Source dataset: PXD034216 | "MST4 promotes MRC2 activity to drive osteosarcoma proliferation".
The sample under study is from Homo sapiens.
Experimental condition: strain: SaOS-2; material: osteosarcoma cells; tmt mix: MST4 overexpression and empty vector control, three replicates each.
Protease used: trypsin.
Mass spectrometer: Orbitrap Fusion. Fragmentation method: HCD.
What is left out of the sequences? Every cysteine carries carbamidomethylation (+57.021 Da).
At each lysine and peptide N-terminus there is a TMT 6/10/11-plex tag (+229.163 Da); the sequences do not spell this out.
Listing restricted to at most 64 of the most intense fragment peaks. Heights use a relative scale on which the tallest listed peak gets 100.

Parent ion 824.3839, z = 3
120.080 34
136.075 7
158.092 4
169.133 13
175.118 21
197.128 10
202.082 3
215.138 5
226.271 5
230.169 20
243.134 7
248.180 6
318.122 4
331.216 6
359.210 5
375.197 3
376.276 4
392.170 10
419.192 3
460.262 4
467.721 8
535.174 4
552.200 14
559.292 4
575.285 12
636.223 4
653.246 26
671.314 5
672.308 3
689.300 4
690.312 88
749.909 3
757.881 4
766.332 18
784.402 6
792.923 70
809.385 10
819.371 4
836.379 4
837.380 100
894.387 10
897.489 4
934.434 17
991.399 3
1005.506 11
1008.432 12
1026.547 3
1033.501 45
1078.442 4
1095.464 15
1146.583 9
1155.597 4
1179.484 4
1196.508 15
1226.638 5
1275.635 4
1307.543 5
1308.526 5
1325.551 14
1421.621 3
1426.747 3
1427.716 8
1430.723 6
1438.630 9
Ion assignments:
| m/z | ion |
|---|---|
| 175.118 | y(1) |
| 392.170 | y(3) |
| 552.200 | y(4) |
| 653.246 | y(5) |
| 766.332 | y(6) |
| 894.387 | y(7) |
| 1008.432 | y(8) |
| 1095.464 | y(9) |
| 1196.508 | y(10) |
| 1325.551 | y(11) |
| 1438.630 | y(12) |
| 331.216 | b(1) |
| 460.262 | b(2) |
| 575.285 | b(3) |
| 690.312 | b(4) |
| 837.380 | b(5) |
| 934.434 | b(6) |
| 1033.501 | b(7) |
| 1146.583 | b(8) |
| 1275.635 | b(9) |
| 158.092 | y(1)-17 |
| 318.122 | y(2)-17 |
| 535.174 | y(4)-17 |
| 636.223 | y(5)-17 |
| 991.399 | y(8)-17 |
| 1078.442 | y(9)-17 |
| 1179.484 | y(10)-17 |
| 1307.543 | y(11)-18 |
| 1308.526 | y(11)-17 |
| 1421.621 | y(12)-17 |
| 672.308 | b(4)-18 |
| 819.371 | b(5)-18 |
| 809.385 | a(5) |
| 1005.506 | a(7) |
| 169.133 | PV-28 internal |
| 197.128 | PV internal |
| 202.082 | SN internal |
| 215.138 | LT internal |
| 243.134 | IE internal |
| 120.080 | Imm-F |
| 230.169 | cleaved tag |
Best match: TEDDFPVIETSNQLTCGCR
How sure: very high, 99%
PTMs: only the fixed ones
Formula: C99[13C]4H164N27[15N]O38S2
Calculated monoisotopic mass: 2470.1307 Da
Precursor error: -0.3 ppm
Explained intensity: 78%
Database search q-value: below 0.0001
Organism: Homo sapiens